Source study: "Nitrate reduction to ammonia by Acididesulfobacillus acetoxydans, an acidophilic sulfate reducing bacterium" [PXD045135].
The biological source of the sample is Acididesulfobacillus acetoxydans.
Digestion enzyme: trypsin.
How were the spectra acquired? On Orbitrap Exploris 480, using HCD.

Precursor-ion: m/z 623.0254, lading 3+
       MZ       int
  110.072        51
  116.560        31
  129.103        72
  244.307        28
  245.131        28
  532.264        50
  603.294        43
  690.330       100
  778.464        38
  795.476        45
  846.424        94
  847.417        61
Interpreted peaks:
532.264,y4
603.294,y5
690.330,y6
846.424,y8
795.476,b8
778.464,b8-NH3
Plausible peptides:
- QVIANVLGILGVSAPERM (0.90)
Chemical formula: C82H143N23O24S | Mass error: +7.8 ppm | Explained intensity: 58% | Bonds covered: 5 of 17 | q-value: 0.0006 | Taxon: Acididesulfobacillus acetoxydans | Residues whose order the peaks leave open: Q1-G8, G11-V12, P15-M18